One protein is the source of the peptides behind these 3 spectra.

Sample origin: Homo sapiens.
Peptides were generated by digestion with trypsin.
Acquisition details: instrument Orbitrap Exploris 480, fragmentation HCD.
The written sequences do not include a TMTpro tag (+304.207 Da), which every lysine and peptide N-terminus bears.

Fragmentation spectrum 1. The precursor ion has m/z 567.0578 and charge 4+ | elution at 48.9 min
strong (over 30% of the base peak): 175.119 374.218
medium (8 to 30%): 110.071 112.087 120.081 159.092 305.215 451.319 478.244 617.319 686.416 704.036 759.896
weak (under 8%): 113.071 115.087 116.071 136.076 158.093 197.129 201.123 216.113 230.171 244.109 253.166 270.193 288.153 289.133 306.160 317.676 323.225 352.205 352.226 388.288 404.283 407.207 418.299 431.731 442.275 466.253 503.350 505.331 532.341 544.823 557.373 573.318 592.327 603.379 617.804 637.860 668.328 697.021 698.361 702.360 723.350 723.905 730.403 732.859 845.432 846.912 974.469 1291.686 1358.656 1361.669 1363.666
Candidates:
* LREVQTGWEDLRATMR (prob. 99%)
Fragment assignments: 112.087 [immonium R-NH3], 158.093 [y1-NH3], 159.092 [immonium W], 175.119 [y1], 216.113 [int GW-CO], 244.109 [int GW], 270.193 [int LR], 289.133 [y2-NH3], 305.215 [intact tag], 306.160 [y2], 317.676 [y5^2], 352.226 [b3^2], 374.218 [y6^2], 407.207 [y3], 418.299 [b1], 431.731 [y7^2], 442.275 [int LRAT], 478.244 [y4], 544.823 [b7^2], 557.373 [b2-NH3], 617.319 [y5-NH3], 617.804 [y10^2], 637.860 [b8^2], 668.328 [y11^2], 686.416 [b3-NH3], 723.350 [y12-H2O^2], 730.403 [y6-NH3], 759.896 [b10^2], 845.432 [y7-NH3], 974.469 [y8-NH3]

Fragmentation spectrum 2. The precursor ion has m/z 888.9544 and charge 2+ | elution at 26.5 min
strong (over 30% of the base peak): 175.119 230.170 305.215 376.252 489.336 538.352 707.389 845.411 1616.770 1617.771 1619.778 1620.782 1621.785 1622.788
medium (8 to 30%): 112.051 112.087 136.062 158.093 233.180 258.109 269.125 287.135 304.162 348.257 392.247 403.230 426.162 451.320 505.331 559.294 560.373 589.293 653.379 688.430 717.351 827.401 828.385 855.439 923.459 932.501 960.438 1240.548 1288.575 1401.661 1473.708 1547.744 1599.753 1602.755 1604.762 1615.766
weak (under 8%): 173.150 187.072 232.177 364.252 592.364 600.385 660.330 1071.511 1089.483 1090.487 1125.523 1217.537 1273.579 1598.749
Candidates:
* ALAQEDQGAGEVER (prob. 99%)
Fragment assignments: 112.087 [immonium R-NH3], 158.093 [y1-NH3], 175.119 [y1], 258.109 [int AGE], 287.135 [y2-NH3], 304.162 [y2], 305.215 [intact tag], 348.257 [a1], 376.252 [b1], 403.230 [y3], 489.336 [b2], 560.373 [b3], 589.293 [y5], 660.330 [y6], 688.430 [b4], 717.351 [y7], 827.401 [y8-H2O], 828.385 [y8-NH3], 845.411 [y8], 932.501 [b6], 960.438 [y9], 1089.483 [y10], 1090.487 [y10 13C], 1217.537 [y11], 1288.575 [y12], 1401.661 [y13]

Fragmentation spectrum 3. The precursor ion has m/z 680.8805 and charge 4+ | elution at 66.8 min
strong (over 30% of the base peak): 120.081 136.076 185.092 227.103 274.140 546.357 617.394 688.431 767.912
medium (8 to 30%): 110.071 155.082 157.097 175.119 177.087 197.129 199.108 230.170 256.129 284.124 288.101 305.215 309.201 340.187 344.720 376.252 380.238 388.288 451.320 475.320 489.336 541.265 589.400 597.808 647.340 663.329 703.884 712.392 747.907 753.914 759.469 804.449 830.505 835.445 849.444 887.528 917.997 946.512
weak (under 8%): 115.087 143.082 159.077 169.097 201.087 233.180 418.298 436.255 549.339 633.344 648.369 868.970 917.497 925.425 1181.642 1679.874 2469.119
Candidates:
* ALGAAAAGPELAELQEMWKR (prob. 99%)
Fragment assignments: 175.119 [y1], 284.124 [int GPE], 305.215 [intact tag], 340.187 [int PEL], 376.252 [b1], 489.336 [b2], 546.357 [b3], 589.400 [a4], 617.394 [b4], 688.431 [b5], 712.392 [y8^2], 747.907 [y9^2], 759.469 [b6], 804.449 [y10^2], 830.505 [b7], 868.970 [y11^2], 887.528 [b8], 917.497 [y12^2], 917.997 [y12^2 13C], 1181.642 [y6]

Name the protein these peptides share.
Spectrin beta chain, non-erythrocytic 2 (SPTBN2, O15020).